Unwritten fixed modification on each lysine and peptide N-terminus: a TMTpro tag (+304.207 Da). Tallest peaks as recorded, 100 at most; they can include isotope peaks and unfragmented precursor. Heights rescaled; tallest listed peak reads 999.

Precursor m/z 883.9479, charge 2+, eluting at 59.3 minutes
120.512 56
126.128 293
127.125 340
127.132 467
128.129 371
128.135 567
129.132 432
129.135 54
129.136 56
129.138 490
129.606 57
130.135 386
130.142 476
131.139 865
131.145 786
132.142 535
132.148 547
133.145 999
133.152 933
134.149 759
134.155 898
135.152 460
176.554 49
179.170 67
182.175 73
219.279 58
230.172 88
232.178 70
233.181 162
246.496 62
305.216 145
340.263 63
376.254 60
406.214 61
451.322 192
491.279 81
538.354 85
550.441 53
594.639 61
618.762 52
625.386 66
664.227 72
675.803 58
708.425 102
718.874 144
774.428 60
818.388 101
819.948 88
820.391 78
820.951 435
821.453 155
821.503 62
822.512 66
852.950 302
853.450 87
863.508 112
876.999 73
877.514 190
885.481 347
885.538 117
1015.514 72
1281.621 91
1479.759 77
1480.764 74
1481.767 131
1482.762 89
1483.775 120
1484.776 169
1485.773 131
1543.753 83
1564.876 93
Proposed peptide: ADM[Oxidation]EDLM[Oxidation]SSK
Certainty: 90%
Lower-ranked matches: none
Chemical formula: C60[13C]14H125N13[15N]4O27S2 | Calculated monoisotopic mass: 1765.8723 Da | Matched intensity: 72% | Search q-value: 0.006 | Protein match: Myosin-10 (Myh10, Q61879) | Protein's organism: Mus musculus | Observed mass: 1765.881 Da | Residues the ladder does not order: M3-M7
Identified fragments: 133.145: tag reporter, 133.152: tag reporter, 134.155: tag reporter, 131.139: tag reporter, 131.145: tag reporter, 134.149: tag reporter, 128.135: tag reporter, 132.148: tag reporter, 132.142: tag reporter, 129.138: tag reporter, 130.142: tag reporter, 127.132: tag reporter, 135.152: tag reporter, 129.132: tag reporter, 130.135: tag reporter, 128.129: tag reporter, 127.125: tag reporter, 126.128: tag reporter, 451.322: y1, 305.216: tag ion, 708.425: y4-CH4SO, 818.388: b5-CH4SO, 538.354: y2, 491.279: b2, 625.386: y3, 821.503: y5-CH4SO, 376.254: b1, 129.136: tag reporter, 129.135: tag reporter

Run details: The sample analysed here came from Mus musculus. The study examines how protein solubility changes in the mouse hippocampus during aging, profiling soluble and insoluble protein fractions. Samples from different ages and fractions were labelled with 18-plex TMT, pooled, and fractionated by basic pH reverse phase chromatography, so each run holds all conditions. Conditions of this sample: run type: fraction series; material: hippocampus; fraction: 40. Cleavage enzyme: trypsin. Run on Orbitrap Exploris 480, fragmented with HCD.